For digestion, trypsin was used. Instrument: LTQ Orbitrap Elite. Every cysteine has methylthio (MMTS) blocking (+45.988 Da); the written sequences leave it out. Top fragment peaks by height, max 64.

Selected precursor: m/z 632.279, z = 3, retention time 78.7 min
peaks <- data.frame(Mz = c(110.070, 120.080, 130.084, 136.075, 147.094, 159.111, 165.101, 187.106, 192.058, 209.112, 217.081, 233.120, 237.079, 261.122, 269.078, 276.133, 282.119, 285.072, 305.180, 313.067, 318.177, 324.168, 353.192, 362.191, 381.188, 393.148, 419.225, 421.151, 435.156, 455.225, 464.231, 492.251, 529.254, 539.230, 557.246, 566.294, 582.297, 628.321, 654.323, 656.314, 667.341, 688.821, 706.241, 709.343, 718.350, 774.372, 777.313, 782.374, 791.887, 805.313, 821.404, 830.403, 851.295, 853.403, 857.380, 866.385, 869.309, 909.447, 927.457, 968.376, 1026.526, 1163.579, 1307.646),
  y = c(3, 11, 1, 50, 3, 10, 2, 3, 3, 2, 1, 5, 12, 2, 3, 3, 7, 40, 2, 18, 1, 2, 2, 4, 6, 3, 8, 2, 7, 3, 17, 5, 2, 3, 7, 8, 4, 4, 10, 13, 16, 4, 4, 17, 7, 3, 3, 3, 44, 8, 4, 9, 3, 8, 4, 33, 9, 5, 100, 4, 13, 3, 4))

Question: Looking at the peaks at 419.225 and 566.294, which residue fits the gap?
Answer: The spacing comes out at 147.069. That corresponds to phenylalanine (F), residue mass 147.068.

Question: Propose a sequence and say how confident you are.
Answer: YCFQGSHVPYTFGGGTK (0.99)

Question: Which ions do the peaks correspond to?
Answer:
* 927.46 = y9
* 136.08 = imm Y
* 791.89 = y15(2+)
* 285.07 = a2
* 866.39 = y16(2+)
* 313.07 = b2
* 709.34 = y14-H2O(2+)
* 464.23 = y9(2+)
* 667.34 = y7
* 1026.53 = y10
* 120.08 = imm F
* 654.32 = y13(2+)
* 830.40 = y8
* 869.31 = b7
* 419.23 = y5
* 566.29 = y6
* 282.12 = GSH internal
* 718.35 = y14(2+)
* 435.16 = b7(2+)
* 381.19 = GSHV internal
* 909.45 = y9-H2O
* 968.38 = b8
* 1307.65 = y13
* 857.38 = y16-H2O(2+)
* 582.30 = y11(2+)
* 110.07 = imm H
* 276.13 = FQ internal
* 1163.58 = y11
* 455.23 = y9-H2O(2+)
* 851.30 = b7-H2O
* 261.12 = PY internal
* 324.17 = SHV internal
* 305.18 = y3

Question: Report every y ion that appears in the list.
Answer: y3, y5, y6, y7, y8, y9, y10, y11, y13, y14, y15 and y16.

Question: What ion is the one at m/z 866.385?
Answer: You are looking at y16(2+) at m/z 866.385, which corresponds to the last 16 residues (CFQGSHVPYTFGGGTK), charge 2+.

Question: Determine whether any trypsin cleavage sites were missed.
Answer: The peptide contains none.